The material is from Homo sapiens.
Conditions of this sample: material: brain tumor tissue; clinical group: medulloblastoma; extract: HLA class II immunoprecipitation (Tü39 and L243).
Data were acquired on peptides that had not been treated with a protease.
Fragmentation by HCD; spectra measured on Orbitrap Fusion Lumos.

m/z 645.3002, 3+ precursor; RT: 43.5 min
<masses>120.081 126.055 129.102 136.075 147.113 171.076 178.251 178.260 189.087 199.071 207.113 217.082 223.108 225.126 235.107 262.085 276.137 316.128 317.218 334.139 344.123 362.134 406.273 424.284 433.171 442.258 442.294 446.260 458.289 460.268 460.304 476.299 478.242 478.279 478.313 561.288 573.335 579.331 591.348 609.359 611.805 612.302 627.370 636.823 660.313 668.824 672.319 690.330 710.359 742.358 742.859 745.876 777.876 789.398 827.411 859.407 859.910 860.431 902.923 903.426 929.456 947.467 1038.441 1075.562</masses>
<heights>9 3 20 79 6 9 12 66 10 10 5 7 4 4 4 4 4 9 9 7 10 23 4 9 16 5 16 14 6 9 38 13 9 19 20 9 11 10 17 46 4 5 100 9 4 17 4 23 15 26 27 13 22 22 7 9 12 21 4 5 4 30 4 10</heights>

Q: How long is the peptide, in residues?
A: Residues: 17.

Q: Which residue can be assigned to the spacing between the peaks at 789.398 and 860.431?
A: The residue matching the gap of 71.033 is alanine (A), residue mass 71.037.

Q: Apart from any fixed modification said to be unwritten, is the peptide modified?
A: Yes. What should be reported: oxidation on M7.

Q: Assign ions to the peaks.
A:
ion	m/z
immonium F	120.081
y(1)-H2O	129.102
immonium Y	136.075
y(1)	147.113
a(2)	189.087
b(2)-H2O	199.071
internal YA-CO	207.113
b(2)	217.082
internal YA	235.107
internal NM[Oxidation]	262.085
internal M[Oxidation]K	276.137
y(3)	317.218
b(3)-H2O	362.134
b(4)-H2O	433.171
y(4)	446.260
y(5)	561.288
y(11) 2+	611.805
y(11) 2+ isotope	612.302
y(12)-CH4SO 2+	636.823
y(12)-NH3 2+	660.313
y(12) 2+	668.824
y(6)-H2O	672.319
y(6)	690.330
y(13)-CH4SO 2+	710.359
y(13) 2+	742.358
y(13) 2+ isotope	742.859
y(14)-CH4SO 2+	745.876
y(14) 2+	777.876
y(7)	789.398
y(15)-CH4SO 2+	827.411
y(15) 2+	859.407
y(15) 2+ isotope	859.910
y(8)	860.431
y(16) 2+	902.923
y(16) 2+ isotope	903.426
y(9)-H2O	929.456
y(9)	947.467
y(10)	1075.562

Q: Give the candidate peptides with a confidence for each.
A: {"ESYAFNM[Oxidation]KSAVEDEGLK": "almost certain"}

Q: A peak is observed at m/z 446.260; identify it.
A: The annotation at m/z 446.260 is y(4), which stands for the last 4 residues (EGLK), charge 1+.

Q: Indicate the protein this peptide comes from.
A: Heat shock 70 kDa protein 1A (HSPA1A, P0DMV8), residues 543 to 559.

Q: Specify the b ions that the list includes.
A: b2.